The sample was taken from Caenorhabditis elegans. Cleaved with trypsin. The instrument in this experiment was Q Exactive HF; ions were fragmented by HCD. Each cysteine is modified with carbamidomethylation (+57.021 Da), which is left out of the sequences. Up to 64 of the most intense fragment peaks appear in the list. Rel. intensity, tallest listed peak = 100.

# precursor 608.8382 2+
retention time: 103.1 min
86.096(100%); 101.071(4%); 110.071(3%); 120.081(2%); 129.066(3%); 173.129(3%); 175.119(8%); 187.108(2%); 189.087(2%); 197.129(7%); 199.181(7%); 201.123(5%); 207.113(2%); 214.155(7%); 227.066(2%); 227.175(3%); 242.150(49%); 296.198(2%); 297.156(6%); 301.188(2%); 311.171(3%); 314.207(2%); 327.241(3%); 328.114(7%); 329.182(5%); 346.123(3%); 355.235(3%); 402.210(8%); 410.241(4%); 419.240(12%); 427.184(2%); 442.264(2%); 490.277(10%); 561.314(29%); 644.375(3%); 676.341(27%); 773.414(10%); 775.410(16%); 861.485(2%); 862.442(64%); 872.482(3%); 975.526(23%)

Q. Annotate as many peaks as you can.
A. {"175.12": "y1", "419.24": "y3", "490.28": "y4", "561.31": "y5", "676.34": "y6", "775.41": "y7", "862.44": "y8", "975.53": "y9", "129.07": "b2", "242.15": "b3", "355.24": "b4", "442.26": "b5", "402.21": "y3-NH3", "101.07": "a2", "214.16": "a3", "327.24": "a4", "173.13": "internal IS-CO", "187.11": "internal SV", "199.18": "internal II-CO", "201.12": "internal IS", "227.18": "internal II", "296.20": "internal IIS-H2O", "314.21": "internal IIS", "86.10": "imm L/I", "120.08": "imm F"}

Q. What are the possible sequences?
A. GAIISVDAAPFR, very high

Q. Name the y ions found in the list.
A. y1, y3, y4, y5, y6, y7, y8 and y9.

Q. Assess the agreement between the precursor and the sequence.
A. The theoretical value, m/z 608.8379, yields a relative error of +0.6 ppm.

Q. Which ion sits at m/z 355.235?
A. Ion: b4. m/z: 355.235. Corresponds to the first 4 residues (GAII), charge 1+.